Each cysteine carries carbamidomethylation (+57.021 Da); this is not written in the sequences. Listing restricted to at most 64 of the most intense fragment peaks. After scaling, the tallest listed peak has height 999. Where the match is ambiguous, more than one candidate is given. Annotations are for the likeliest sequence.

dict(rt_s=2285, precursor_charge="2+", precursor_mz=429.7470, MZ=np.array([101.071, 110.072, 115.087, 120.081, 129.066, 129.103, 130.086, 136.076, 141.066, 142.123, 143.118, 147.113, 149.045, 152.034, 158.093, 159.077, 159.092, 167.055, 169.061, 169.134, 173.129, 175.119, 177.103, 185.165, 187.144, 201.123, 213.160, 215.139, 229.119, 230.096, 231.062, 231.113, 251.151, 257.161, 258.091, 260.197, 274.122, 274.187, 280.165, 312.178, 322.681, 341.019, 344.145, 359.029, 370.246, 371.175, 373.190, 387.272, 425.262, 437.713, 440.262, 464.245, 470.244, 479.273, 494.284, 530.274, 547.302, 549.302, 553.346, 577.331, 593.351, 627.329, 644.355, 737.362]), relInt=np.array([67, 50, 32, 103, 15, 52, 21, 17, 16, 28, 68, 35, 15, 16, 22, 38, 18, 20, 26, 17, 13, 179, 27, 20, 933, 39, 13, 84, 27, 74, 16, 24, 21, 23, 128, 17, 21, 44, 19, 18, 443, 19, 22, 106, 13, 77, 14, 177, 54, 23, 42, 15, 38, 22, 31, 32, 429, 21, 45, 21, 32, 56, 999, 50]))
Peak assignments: 158.09: y1-NH3, 175.12: y1, 185.17: internal-LV-CO, 187.14: a2, 213.16: internal-LV, 215.14: b2, 230.10: internal-PC-CO, 257.16: y2-NH3, 258.09: internal-PC, 274.12: internal-CL, 274.19: y2, 322.68: y5++, 370.25: y3-NH3, 371.18: internal-LPC, 373.19: internal-CLV, 387.27: y3, 470.24: internal-PCLV, 530.27: y4-NH3, 547.30: y4, 627.33: y5-NH3, 644.36: y5
Suggested sequence: TLPCLVR - 99%
Molecular formula: C37H67N11O10S | Explained intensity: 73% | Measured neutral mass: 857.479 Da | Residues the ladder does not order: T1-L2

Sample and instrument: Proteins were proteolysed with trypsin. Fragmentation was carried out by HCD.